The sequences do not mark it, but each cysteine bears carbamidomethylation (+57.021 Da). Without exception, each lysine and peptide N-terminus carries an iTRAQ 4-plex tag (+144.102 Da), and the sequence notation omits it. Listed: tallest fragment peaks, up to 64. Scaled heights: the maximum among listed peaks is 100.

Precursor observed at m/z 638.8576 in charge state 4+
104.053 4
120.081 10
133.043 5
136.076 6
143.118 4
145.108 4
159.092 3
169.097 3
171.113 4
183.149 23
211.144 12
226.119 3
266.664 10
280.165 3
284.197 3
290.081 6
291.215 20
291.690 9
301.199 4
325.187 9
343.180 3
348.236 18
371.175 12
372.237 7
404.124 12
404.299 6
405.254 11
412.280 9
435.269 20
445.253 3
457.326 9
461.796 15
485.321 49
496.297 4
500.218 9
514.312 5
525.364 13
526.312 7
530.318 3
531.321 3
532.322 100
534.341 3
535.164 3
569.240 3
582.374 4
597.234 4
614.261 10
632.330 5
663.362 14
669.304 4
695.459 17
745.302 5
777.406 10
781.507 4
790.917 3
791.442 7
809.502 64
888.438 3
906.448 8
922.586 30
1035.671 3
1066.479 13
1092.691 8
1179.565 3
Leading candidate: LNLPINIIGLAPLCENMPSGK
Certainty: high
Close rivals: none
Molecular formula: C108[13C]6H194N28[15N]2O31S2 | Share of listed intensity explained: 79% | Backbone bonds with an ion: 17 of 20 | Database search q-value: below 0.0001 | From protein: Cytosol aminopeptidase (Lap3, Q9CPY7) | Position in protein: 322-342 | Neutral mass: 2551.401 Da | Order not fixed by the main ion series: L1-N2, L10-P12
Assignments:
104.053 4 immonium M
120.081 10 ?
133.043 5 immonium C(cam)
136.076 6 ?
143.118 4 IG-CO internal
145.108 4 whole tag
159.092 3 ?
169.097 3 AP internal
171.113 4 IG internal
183.149 23 LP-CO internal
211.144 12 LP internal
226.119 3 ?
266.664 10 y4 2+
280.165 3 ?
284.197 3 IIG internal
290.081 6 CE internal
291.215 20 y1
291.690 9 ?
301.199 4 ?
325.187 9 NLP internal
343.180 3 ?
348.236 18 y2
371.175 12 PLC internal
372.237 7 b2
404.124 12 CEN internal
404.299 6 ?
405.254 11 ?
412.280 9 ?
435.269 20 y3
445.253 3 ?
457.326 9 a3
461.796 15 ?
485.321 49 b3
496.297 4 ?
500.218 9 PLCE internal
514.312 5 y4-H2O
525.364 13 ?
526.312 7 ?
530.318 3 ?
531.321 3 ?
532.322 100 y4
534.341 3 ?
535.164 3 CENM internal
569.240 3 ?
582.374 4 b4
597.234 4 ?
614.261 10 PLCEN internal
632.330 5 ?
663.362 14 y5
669.304 4 ?
695.459 17 b5
745.302 5 PLCENM internal
777.406 10 y6
781.507 4 a6
790.917 3 ?
791.442 7 ?
809.502 64 b6
888.438 3 y7-H2O
906.448 8 y7
922.586 30 b7
1035.671 3 b8
1066.479 13 y8
1092.691 8 b9
1179.565 3 y9

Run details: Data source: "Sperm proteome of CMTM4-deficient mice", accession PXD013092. Species of origin: Mus musculus. Conditions of this sample: material: sperm; itraq mix: Cmtm4 knockout and wild type. Protein cleavage by trypsin. Mass spectrometer used: Q Exactive.